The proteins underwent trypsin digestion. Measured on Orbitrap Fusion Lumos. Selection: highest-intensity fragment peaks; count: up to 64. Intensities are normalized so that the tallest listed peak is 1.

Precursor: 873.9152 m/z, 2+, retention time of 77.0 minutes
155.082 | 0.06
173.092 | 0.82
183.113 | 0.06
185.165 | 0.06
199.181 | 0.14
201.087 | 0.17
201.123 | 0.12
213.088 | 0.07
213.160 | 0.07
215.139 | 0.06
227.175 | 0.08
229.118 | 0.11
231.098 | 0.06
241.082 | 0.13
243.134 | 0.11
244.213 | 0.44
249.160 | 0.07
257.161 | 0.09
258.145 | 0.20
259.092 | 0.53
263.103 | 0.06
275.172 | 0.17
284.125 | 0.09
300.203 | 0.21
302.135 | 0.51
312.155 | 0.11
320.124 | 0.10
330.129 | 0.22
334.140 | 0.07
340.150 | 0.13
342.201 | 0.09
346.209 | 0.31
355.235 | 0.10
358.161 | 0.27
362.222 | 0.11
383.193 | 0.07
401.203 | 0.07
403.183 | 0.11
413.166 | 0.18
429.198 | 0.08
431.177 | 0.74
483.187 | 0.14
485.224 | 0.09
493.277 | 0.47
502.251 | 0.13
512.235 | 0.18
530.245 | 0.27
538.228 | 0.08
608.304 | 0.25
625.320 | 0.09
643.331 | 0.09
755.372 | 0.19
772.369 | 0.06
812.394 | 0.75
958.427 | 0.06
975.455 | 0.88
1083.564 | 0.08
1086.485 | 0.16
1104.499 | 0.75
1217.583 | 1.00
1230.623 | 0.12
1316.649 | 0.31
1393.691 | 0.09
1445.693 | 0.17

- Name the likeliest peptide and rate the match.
  TAEEVLEYGFDFAQK
Assignment confidence: high

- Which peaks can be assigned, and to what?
  b2-H2O at 155.082, b2 at 173.092, VL-CO internal at 185.165, AE internal at 201.087, EV-CO internal at 201.123, VL internal at 213.160, LE-CO internal at 215.139, EV internal at 229.118, EE-CO internal at 231.098, EE-H2O internal at 241.082, LE internal at 243.134, y2-H2O at 257.161, y2-NH3 at 258.145, EE internal at 259.092, FD internal at 263.103, y2 at 275.172, b3-H2O at 284.125, b3 at 302.135, GFD internal at 320.124, AEE internal at 330.129, DFA internal at 334.140, EEV-H2O internal at 340.150, EVL internal at 342.201, y3 at 346.209, EEV internal at 358.161, a4 at 403.183, b4-H2O at 413.166, AEEV internal at 429.198, b4 at 431.177, YGFD internal at 483.187, y4 at 493.277, a5 at 502.251, b5-H2O at 512.235, b5 at 530.245, y5 at 608.304, b6-H2O at 625.320, b6 at 643.331, y6 at 755.372, b7 at 772.369, y7 at 812.394, y8-NH3 at 958.427, y8 at 975.455, y9-H2O at 1086.485, y9 at 1104.499, y10 at 1217.583, y11 at 1316.649, y12 at 1445.693

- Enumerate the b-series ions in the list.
  b2, b3, b4, b5, b6 and b7.

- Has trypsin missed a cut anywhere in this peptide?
  None present.

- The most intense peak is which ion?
  m/z 1217.583 is labelled y10, which refers to the last 10 residues (LEYGFDFAQK), charge 1+.